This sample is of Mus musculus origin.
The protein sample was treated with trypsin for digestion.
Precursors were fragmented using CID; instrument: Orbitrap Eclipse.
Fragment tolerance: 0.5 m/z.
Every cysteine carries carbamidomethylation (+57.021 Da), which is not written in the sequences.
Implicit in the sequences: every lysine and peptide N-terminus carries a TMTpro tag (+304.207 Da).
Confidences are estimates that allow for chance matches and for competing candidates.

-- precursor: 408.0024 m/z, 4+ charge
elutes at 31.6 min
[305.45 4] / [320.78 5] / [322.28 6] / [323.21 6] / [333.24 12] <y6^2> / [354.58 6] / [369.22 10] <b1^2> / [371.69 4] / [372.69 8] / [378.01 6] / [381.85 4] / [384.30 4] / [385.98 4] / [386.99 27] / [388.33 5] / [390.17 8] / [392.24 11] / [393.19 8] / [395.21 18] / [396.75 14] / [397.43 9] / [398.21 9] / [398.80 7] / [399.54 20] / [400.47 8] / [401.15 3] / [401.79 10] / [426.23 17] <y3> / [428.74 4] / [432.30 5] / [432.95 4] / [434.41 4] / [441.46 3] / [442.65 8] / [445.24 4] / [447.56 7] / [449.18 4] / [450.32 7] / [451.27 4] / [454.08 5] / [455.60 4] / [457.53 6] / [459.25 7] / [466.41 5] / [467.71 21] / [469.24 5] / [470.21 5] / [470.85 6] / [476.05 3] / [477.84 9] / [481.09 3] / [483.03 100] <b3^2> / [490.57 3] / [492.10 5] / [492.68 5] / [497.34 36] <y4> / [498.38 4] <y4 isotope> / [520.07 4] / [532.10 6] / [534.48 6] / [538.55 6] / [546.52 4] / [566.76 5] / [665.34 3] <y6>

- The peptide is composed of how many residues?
  Length: 9 residues.

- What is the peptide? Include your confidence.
    KLNPAANHR [very likely, 95%]

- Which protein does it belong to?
  Glycerophosphodiester phosphodiesterase 1 (Gde1, Q9JL56), residues 136 to 144.